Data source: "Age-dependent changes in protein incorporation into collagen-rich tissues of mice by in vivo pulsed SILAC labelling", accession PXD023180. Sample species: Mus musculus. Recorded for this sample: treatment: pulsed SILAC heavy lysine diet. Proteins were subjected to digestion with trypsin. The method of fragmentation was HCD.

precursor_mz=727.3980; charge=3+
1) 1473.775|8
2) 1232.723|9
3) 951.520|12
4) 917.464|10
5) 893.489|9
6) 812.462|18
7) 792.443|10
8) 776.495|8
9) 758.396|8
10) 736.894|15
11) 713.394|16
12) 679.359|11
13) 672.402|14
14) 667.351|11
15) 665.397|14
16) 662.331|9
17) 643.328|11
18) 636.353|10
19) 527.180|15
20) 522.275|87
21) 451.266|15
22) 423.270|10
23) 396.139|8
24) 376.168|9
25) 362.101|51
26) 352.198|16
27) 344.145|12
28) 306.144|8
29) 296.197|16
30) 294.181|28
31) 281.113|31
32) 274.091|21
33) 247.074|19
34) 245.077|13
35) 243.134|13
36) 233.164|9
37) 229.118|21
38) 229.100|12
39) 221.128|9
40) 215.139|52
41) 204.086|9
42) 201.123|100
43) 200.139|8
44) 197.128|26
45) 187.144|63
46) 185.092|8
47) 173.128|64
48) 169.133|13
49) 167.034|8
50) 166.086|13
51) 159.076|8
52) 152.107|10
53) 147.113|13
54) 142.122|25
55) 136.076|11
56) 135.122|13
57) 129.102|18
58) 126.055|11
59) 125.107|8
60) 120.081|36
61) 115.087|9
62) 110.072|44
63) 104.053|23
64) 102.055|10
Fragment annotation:
102.055 → immonium E
104.053 → immonium M
110.072 → immonium H
120.081 → immonium F
129.102 → y1-H2O
147.113 → y1
187.144 → a2
197.128 → b2-H2O
215.139 → b2
294.181 → y2
296.197 → b3-H2O
352.198 → int(TLH)
376.168 → int(PMF)
451.266 → int(VTLH)
522.275 → y4
643.328 → int(PTETTL)
662.331 → y5-NH3
665.397 → b6
679.359 → y5
758.396 → y13²⁺
792.443 → y6
893.489 → y7
Top candidate: LTVTLHPPPTETTLR[Deamidated]PMFK (confidence 40%); alternatively none of these (confidence 60%)
Measured neutral mass: 2179.172 Da